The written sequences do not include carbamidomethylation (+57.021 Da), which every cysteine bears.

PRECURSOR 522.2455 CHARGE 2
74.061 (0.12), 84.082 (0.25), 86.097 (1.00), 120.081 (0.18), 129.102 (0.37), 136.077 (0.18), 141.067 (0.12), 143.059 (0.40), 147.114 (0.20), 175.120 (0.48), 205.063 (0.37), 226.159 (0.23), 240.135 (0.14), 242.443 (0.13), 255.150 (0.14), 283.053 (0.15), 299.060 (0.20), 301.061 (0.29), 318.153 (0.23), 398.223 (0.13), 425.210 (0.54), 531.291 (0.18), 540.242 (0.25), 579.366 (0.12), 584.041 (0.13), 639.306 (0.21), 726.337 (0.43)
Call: M(ox)GLSVDYSR
Confidence: near certain
Mods: oxidation on M1; Chemical formula: C43H70N12O16S; Error: +1.1 ppm; Intensity explained: 51%; Backbone bonds with an ion: 6 of 8; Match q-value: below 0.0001; Taxon: Streptococcus pneumoniae; Measured neutral mass: 1042.476 Da; Order not shown by the fragments: M1-G2, Y7-S8
Peak assignments: immonium L/I = 86.10 | y3 = 425.21 | y1 = 175.12 | y6 = 726.34 | b2 = 205.06 | y4 = 540.24 | b3 = 318.15 | y5 = 639.31 | immonium Y = 136.08

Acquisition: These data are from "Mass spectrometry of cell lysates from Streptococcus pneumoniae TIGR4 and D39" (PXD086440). The study covers Streptococcus pneumoniae TIGR4 and Streptococcus pneumoniae D39. Filtered lysates separated on Superdex 75 SEC; fractions 4-5 concentrated (10 kDa cutoff), run on 12% SDS-PAGE, Coomassie-stained bands excised and trypsin-digested; LC-MS/MS on Q Exactive HF. Sample details: strain: D39; genotype: wild type; material: cell lysate; extract: size-exclusion fractions 4-5, >10 kDa, SDS-PAGE band. The proteins had been digested by trypsin. Recorded on Q Exactive HF.